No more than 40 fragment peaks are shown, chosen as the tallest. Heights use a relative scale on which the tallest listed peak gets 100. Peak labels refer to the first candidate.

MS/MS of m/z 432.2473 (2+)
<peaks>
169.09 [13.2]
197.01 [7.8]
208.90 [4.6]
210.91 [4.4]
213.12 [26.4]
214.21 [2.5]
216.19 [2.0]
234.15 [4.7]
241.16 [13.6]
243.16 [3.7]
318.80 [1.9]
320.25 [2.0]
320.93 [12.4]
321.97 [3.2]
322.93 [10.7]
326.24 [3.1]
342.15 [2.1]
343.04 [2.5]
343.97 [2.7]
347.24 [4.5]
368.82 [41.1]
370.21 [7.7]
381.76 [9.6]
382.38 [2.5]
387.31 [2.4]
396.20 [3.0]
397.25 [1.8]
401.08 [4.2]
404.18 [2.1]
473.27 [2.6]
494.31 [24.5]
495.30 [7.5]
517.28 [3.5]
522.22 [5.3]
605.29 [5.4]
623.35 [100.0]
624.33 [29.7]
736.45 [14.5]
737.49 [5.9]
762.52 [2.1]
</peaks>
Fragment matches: y2 +SK (234.15), y3 +I (347.24), y4 +F (494.31), y5 +E (623.35), y6 +L (736.45), y6^2 (368.82), b2 +(+26)-TL (241.16), b3 +E (370.21), b4 +F (517.28), y2-18 (216.19), y5-18 (605.29), a2 (213.12), a3 (342.15), y4 13C (495.30), y5 13C (624.33), y6 13C (737.49)
Top candidate: (+26)-TLEFISK
Est. probability: 0.65

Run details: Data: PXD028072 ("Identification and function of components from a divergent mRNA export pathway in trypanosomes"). Origin (species): Trypanosoma cruzi Dm28c. Proteins were digested with trypsin. Data were collected on LTQ Orbitrap XL ETD. Fragment masses are of low resolution, good to about 0.5 m/z.